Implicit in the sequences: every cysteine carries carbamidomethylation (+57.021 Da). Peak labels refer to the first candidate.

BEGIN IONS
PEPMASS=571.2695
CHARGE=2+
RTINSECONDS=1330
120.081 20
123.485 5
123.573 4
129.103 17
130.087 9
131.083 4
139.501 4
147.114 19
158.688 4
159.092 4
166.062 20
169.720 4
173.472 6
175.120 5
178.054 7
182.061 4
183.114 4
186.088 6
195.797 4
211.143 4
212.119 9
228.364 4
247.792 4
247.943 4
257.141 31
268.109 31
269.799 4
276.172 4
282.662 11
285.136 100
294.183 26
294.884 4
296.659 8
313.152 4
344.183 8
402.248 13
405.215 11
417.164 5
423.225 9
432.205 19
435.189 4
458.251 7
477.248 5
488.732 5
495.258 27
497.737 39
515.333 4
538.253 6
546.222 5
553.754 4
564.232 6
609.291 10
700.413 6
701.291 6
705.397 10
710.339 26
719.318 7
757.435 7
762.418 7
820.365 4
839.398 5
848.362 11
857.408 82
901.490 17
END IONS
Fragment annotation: 147.114 y1 +K; 294.183 y2 +F; 423.225 y3 +E; 538.253 y4 +D; 609.291 y5 +A; 710.339 y6 +T; 857.408 y7 +F; 497.737 y8^2 +H; 285.136 b2 +FH; 432.205 b3 +F; 719.318 b6 +TAD; 848.362 b7 +E; 129.103 y1-18; 130.087 y1-17; 276.172 y2-18; 405.215 y3-18; 839.398 y7-18; 488.732 y8-18^2; 257.141 a2; 820.365 a7; 417.164 int TADE; 435.189 int FTAD; 120.081 imm(F)
Best candidate: FHFTADEFK
Match confidence: very strong
Other possibilities: none
Modifications: none | Elemental formula: C55H72N12O15 | Precursor mass error: +0.4 ppm | Share of listed intensity explained: 61% | Backbone bonds with an ion: 8 of 8 | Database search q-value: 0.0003 | Source protein: Putative ribokinase RbsK (rbsK, Q1PYW4) | Observed mass: 1140.524 Da | Peptide ends: one end was not made by the enzyme | Order taken from the database: none

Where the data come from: Origin (species): Candidatus Kuenenia stuttgartensis. Recorded for this sample: run type: fraction series; strain: CSTR1; material: cell extract; extract: size exclusion fraction F17 (0.5 mL); fraction: F17. Digested with trypsin. Instrument and fragmentation method: Orbitrap Fusion, HCD.